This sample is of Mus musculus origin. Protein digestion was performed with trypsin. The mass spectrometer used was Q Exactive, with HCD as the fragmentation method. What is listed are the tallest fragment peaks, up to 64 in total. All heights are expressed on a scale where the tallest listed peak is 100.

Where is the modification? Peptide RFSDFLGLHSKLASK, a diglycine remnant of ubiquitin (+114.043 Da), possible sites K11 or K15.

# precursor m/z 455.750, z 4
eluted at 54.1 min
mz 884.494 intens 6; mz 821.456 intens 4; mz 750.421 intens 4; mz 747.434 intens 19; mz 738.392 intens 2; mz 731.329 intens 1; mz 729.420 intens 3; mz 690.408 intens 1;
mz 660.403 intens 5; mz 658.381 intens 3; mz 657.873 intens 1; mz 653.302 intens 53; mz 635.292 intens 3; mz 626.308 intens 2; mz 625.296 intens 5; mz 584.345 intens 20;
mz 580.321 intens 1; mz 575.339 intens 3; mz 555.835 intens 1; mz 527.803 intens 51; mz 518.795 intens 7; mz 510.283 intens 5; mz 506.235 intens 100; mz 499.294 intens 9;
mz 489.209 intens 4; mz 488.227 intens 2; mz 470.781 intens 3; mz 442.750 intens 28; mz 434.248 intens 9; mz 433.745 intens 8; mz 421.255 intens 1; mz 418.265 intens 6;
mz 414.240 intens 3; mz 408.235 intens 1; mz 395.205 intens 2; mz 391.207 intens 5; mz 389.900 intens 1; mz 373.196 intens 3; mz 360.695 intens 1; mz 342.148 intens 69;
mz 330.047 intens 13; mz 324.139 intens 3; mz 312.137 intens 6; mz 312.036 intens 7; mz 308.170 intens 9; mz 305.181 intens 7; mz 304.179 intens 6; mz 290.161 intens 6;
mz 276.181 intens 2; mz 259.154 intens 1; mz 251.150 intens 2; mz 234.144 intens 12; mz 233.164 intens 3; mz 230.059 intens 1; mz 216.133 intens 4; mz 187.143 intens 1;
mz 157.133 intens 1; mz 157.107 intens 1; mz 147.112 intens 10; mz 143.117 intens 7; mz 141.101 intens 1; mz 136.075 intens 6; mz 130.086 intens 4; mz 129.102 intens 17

The modification resides on K11; written in full, RFSDFLGLHSK[GG]LASK. It is K11, and not K15, that fits y1 at 147.112, y2 at 234.144 and y3 at 305.181.

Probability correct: 99%
Labelled peaks: y1-H2O = 129.102, y1-NH3 = 130.086, y1 = 147.112, y2-H2O = 216.133, y2 = 234.144, int(LH) = 251.150, a2 = 276.181, b2 = 304.179, y3 = 305.181, int(GLH) = 308.170, b3-H2O = 373.196, y10³⁺ = 389.900, b3 = 391.207, int(GLHS) = 395.205, y4 = 418.265, int(LGLH) = 421.255, y7-H2O²⁺ = 433.745, y7-H2O²⁺ M+1 = 434.248, y7²⁺ = 442.750, b4-H2O = 488.227, b4-NH3 = 489.209, y8²⁺ = 499.294, b4 = 506.235, y9-H2O²⁺ = 518.795, y9²⁺ = 527.803, y10-H2O²⁺ = 575.339, int(LHSK[GG]) = 580.321, y10²⁺ = 584.345, b5-H2O = 635.292, b5 = 653.302, y11²⁺ = 657.873, y5 = 660.403, y6-H2O = 729.420, y6 = 747.434, y7 = 884.494